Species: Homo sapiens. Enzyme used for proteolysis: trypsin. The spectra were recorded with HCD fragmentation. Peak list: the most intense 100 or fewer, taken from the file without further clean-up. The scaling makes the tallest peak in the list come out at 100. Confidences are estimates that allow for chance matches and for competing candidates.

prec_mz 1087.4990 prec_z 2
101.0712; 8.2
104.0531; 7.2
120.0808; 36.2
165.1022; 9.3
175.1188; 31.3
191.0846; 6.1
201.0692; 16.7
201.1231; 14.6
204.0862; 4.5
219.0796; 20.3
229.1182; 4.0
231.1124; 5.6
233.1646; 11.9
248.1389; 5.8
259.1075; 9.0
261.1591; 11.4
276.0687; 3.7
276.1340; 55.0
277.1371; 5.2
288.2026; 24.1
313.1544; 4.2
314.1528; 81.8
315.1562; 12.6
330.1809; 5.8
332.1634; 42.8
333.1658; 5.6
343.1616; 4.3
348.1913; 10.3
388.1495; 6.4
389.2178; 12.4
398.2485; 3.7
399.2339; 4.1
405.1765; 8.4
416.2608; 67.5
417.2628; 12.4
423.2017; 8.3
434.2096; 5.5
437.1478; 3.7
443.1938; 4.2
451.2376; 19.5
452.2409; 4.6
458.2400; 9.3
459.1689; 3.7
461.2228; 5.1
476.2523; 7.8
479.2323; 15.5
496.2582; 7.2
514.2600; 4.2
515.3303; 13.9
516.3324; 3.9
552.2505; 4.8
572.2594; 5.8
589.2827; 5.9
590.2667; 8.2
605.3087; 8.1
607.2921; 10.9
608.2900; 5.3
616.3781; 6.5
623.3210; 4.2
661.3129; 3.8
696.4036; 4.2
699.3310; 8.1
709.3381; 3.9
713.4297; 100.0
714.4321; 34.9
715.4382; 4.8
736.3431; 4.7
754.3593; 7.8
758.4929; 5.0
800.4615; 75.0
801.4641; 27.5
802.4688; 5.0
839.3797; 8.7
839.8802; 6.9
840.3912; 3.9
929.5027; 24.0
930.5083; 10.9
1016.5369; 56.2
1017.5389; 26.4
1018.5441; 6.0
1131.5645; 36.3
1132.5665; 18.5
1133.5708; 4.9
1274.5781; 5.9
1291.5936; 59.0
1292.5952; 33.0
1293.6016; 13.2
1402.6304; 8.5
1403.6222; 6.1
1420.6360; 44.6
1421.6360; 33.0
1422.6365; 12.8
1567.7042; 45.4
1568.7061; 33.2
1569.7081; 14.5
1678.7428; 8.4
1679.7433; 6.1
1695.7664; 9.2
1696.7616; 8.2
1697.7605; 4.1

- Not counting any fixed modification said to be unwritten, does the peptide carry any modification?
  Yes, the following: carbamidomethylation on C8.

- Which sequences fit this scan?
  MSLFQFEC(cam)DSESPTVQLR (firm)

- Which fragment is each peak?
  101.0712: immonium Q; 104.0531: immonium M; 120.0808: immonium F; 175.1188: y(1); 191.0846: a(2); 201.0692: b(2)-18; 201.1231: SL internal; 219.0796: b(2); 233.1646: LF-28 internal; 248.1389: FQ-28 internal; 261.1591: LF internal; 276.1340: FQ internal; 277.1371: FQ internal M+1; 288.2026: y(2); 314.1528: b(3)-18; 315.1562: b(3)-18 M+1; 330.1809: SLF-18 internal; 332.1634: b(3); 333.1658: b(3) M+1; 348.1913: SLF internal; 389.2178: LFQ internal; 398.2485: y(3)-18; 399.2339: y(3)-17; 405.1765: QFE internal; 416.2608: y(3); 417.2628: y(3) M+1; 423.2017: FQF internal; 437.1478: FEC(cam) internal; 451.2376: a(4); 452.2409: a(4) M+1; 461.2228: b(4)-18; 476.2523: SLFQ internal; 479.2323: b(4); 515.3303: y(4); 516.3324: y(4) M+1; 589.2827: b(5)-18; 590.2667: b(5)-17; 607.2921: b(5); 608.2900: b(5) M+1; 616.3781: y(5); 696.4036: y(6)-17; 713.4297: y(6); 714.4321: y(6) M+1; 715.4382: y(6) M+2; 736.3431: b(6)-18; 754.3593: b(6); 800.4615: y(7); 801.4641: y(7) M+1; 802.4688: y(7) M+2; 839.3797: y(14)-18(2+); 839.8802: y(14)-18(2+) M+1; 929.5027: y(8); 930.5083: y(8) M+1; 1016.5369: y(9); 1017.5389: y(9) M+1; 1018.5441: y(9) M+2; 1131.5645: y(10); 1132.5665: y(10) M+1; 1133.5708: y(10) M+2; 1274.5781: y(11)-17; 1291.5936: y(11); 1292.5952: y(11) M+1; 1293.6016: y(11) M+2; 1402.6304: y(12)-18; 1403.6222: y(12)-18 M+1; 1420.6360: y(12); 1421.6360: y(12) M+1; 1422.6365: y(12) M+2; 1567.7042: y(13); 1568.7061: y(13) M+1; 1569.7081: y(13) M+2; 1678.7428: y(14)-17; 1679.7433: y(14)-17 M+1; 1695.7664: y(14); 1696.7616: y(14) M+1; 1697.7605: y(14) M+2

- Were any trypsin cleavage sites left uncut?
  None were missed.